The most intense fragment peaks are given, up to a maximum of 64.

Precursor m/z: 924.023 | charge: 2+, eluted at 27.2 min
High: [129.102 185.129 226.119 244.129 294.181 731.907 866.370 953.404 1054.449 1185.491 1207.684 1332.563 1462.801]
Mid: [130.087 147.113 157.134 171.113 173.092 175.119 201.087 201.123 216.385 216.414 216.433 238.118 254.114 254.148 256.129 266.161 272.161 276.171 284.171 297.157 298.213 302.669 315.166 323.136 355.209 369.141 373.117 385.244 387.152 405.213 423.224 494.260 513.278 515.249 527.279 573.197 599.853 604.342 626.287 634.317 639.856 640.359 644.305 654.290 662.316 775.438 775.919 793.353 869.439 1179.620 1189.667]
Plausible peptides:
1) IALSPSAPLKDQLSAAHK (confident)
Elemental formula: C82H139N23O25
Theoretical neutral mass: 1846.0312 Da
Taxon: Echinococcus multilocularis
Neutral mass: 1846.031 Da
Order not fixed by the main ion series: I1-A2, P5-S6, P8-K10, D11-L13, S14-A15
Fragment ions: y1-H2O+ 129.10, y1-NH3+ 130.09, y1+ 147.11, a2+ 157.13, b2+ 185.13, int(PSA-H2O) 238.12, int(ALS-H2O) 254.15, int(PSA) 256.13, y2-H2O+ 266.16, int(ALS) 272.16, y2+ 284.17, b3+ 298.21, y3+ 355.21, b4+ 385.24, y5+ 513.28, y11++ 604.34, y12++ 639.86, b7+ 640.36, y14++ 731.91, y8+ 869.44, y11-H2O+ 1189.67, y11+ 1207.68, y14+ 1462.80

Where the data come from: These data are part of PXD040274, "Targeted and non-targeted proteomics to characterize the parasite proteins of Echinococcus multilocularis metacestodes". The sample was taken from Echinococcus multilocularis. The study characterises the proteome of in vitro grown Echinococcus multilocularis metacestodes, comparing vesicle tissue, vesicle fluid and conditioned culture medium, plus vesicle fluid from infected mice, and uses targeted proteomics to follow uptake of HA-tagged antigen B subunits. Sample conditions: material: metacestode vesicle tissue; method: nanoLC C18, Q Exactive, data-dependent label-free. Protein digestion was performed with trypsin. Fragmentation = HCD.